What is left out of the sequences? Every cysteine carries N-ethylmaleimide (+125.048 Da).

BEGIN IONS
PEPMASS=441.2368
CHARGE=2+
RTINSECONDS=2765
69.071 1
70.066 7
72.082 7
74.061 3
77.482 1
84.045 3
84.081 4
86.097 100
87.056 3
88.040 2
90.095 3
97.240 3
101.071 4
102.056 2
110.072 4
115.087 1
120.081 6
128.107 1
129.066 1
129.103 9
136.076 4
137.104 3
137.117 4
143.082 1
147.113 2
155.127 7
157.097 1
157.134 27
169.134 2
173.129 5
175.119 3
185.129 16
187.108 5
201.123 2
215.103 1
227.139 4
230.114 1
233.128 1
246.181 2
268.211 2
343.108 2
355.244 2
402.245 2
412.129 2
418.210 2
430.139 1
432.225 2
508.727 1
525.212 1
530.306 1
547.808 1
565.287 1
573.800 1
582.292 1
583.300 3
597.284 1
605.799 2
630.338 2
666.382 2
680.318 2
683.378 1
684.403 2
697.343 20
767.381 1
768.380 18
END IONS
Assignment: LANCSIK(+8) 0.99
Modifications: a heavy SILAC label on K7 | Molecular formula: C31[13C]6H64N8[15N]2O12S | Calculated monoisotopic mass: 880.4568 Da | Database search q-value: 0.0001 | From protein: Tyrosine--tRNA ligase (TyrRS, Q9VV60) | Residues: 519-525 | Taxon: Drosophila melanogaster | Observed mass: 880.459 Da | Order not fixed by the main ion series: none
Peak assignments: 86.097: immonium L/I; 157.134: a2; 697.343: y5; 768.380: y6; 185.129: b2; 155.127: y1; 173.129: internal-SI-CO; 137.117: y1-H2O; 583.300: y4; 87.056: immonium N; 343.108: internal-NC; 355.244: y3; 268.211: y2; 201.123: internal-SI; 412.129: internal-NCS-H2O; 680.318: y5-NH3; 430.139: internal-NCS; 565.287: y4-H2O

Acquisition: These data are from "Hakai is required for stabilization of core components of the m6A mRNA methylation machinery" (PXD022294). Sample organism: Drosophila melanogaster. Experimental condition: strain: S2R+; material: cells; silac mix: Hakai knockdown (heavy) vs lacZ control knockdown (light), forward. Protease: trypsin. Mass spectrometer: Q Exactive Plus. Fragmentation method: HCD.